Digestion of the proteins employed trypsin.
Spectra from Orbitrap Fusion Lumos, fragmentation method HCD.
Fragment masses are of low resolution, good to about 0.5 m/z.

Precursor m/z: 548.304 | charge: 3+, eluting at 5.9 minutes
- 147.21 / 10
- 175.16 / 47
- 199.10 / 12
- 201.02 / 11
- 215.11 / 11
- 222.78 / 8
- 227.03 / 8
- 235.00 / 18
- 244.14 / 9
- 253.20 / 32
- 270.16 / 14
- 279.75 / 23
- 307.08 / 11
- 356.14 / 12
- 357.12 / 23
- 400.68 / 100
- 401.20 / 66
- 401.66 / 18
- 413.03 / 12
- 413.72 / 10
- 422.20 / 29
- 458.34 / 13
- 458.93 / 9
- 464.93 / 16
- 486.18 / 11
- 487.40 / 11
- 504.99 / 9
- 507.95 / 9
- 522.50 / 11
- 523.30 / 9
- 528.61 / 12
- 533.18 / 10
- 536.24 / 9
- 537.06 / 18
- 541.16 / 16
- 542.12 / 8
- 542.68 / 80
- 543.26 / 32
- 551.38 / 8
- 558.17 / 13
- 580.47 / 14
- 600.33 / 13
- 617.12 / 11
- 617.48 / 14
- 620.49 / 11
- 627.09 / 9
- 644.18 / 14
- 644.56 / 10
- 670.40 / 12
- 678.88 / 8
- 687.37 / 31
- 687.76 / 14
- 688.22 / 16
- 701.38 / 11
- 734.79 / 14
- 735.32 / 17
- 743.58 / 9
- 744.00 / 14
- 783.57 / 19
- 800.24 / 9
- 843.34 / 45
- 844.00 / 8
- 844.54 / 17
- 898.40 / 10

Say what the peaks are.
175.16 = y1 | 222.78 = y3++ | 253.20 = b2-NH3 | 270.16 = b2 | 357.12 = b3 | 401.20 = y6++ | 422.20 = b7++ | 458.34 = y7++ or a4 | 486.18 = b4 | 522.50 = y8++ | 543.26 = b9++ | 558.17 = y4 | 600.33 = b5 or b10++ | 687.37 = y5 | 734.79 = b12++ | 843.34 = b7

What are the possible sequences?
LRSENKDIENLRR [99%]

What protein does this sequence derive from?
Kinectin (KTN1, Q86UP2), residues 1192 to 1204.

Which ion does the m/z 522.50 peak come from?
The ion y8++ accounts for m/z 522.50: the last 8 residues (KDIENLRR), charge 2+.

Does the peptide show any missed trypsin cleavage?
Total missed: 3 (after R2, K6 and R12).

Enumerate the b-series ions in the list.
b2, b3, b4, b7, b9 and b12.